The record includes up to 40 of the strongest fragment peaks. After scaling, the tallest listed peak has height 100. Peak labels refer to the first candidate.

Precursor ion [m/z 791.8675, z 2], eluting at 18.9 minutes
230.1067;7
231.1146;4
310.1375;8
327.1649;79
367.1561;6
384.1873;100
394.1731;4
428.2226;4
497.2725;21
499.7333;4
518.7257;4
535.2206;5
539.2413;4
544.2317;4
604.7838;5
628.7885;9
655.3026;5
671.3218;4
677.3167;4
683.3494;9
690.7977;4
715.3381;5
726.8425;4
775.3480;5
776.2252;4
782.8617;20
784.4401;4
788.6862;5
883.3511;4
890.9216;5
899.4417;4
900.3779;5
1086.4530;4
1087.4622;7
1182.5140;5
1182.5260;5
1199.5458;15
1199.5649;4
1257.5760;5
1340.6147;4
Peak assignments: 327.1649: y(3); 384.1873: y(4); 497.2725: y(5); 683.3494: y(6); 1340.6147: y(12); 428.2226: b(4); 671.3218: b(6); 900.3779: b(8); 1086.4530: b(9); 1199.5458: b(10); 628.7885: b(11)^2; 677.3167: b(12)^2; 310.1375: y(3)-17; 367.1561: y(4)-17; 883.3511: b(8)-17; 535.2206: b(9)-17^2; 1182.5140: b(10)-17; 782.8617: prec-18^2
Matches:
1) QNGKDQNDWIGPPN | high
Modifications: none
Elemental formula: C67H99N21O24
Theoretical neutral mass: 1581.7172 Da
Bonds covered: 8 of 13
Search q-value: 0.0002
Observed mass: 1581.720 Da

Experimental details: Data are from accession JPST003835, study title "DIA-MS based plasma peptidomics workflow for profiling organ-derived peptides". The sample derives from Mus musculus. Undigested sample; no protease applied. Note that the instrument was timsTOF HT.